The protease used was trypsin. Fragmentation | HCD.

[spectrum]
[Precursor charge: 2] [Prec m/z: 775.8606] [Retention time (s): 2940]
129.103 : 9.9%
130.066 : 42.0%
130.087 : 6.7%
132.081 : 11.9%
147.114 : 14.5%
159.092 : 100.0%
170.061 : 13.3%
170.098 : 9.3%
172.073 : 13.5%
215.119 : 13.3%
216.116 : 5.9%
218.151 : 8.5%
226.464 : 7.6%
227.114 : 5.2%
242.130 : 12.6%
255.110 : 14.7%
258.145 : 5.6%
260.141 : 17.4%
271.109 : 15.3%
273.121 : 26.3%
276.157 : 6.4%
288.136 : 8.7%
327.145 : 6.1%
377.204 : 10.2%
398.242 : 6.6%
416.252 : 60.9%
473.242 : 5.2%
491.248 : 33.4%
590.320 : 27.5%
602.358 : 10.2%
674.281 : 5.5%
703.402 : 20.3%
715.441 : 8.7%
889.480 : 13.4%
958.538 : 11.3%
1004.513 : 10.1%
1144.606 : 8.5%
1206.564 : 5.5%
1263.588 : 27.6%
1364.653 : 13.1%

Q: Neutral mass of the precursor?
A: 1549.707 Da, calculated as (m/z − 1.00728) × 2.

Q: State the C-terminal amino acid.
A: Lysine, written K.

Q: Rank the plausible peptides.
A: WTGSDDWLVNTEK, firm, 99%

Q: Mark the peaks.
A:
| m/z | ion |
|---|---|
| 129.103 | y1-18 |
| 130.087 | y1-17 |
| 147.114 | y1 |
| 159.092 | immonium W |
| 258.145 | y2-18 |
| 260.141 | a2 |
| 276.157 | y2 |
| 288.136 | b2 |
| 327.145 | b3-18 |
| 377.204 | y3 |
| 473.242 | y4-18 |
| 491.248 | y4 |
| 590.320 | y5 |
| 703.402 | y6 |
| 889.480 | y7 |
| 1004.513 | y8 |
| 1206.564 | y10 |
| 1263.588 | y11 |
| 1364.653 | y12 |
Likely also present: GNTMWNELSVPTAK, charge 2, m/z 774.38; its peaks: b2 172.073, y2 218.151, b3 273.121, y4 416.252, y6 602.358, y7 715.441, y10 1144.606